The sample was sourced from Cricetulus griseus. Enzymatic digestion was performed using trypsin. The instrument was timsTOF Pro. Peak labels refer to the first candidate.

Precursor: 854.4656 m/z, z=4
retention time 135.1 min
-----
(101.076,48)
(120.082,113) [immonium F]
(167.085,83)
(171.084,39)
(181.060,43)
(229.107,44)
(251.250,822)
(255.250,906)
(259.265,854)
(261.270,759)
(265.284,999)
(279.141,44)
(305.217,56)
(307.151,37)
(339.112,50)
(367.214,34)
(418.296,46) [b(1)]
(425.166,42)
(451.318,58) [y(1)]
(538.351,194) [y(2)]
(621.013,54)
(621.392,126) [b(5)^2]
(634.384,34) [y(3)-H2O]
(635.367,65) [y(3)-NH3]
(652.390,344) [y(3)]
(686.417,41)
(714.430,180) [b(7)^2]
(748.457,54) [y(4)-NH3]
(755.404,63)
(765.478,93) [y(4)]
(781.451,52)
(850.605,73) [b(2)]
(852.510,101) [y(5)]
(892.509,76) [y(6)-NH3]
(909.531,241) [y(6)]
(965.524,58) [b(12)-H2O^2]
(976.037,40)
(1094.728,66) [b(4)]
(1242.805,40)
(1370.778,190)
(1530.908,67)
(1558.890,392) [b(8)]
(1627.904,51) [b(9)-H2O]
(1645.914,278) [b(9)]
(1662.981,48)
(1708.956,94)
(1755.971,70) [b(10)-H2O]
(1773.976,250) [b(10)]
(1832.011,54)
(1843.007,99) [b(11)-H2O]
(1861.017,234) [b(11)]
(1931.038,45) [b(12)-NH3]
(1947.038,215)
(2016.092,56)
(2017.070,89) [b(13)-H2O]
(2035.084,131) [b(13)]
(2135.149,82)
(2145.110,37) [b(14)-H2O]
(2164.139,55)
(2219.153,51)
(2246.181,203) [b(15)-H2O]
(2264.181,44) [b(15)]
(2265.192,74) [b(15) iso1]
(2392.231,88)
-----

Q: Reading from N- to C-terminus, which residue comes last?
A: It is lysine (K).

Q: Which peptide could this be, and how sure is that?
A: [TMTpro]-LK[TMTpro]PFFEGMSQSSSQTEIGSLNSK[TMTpro], 0.99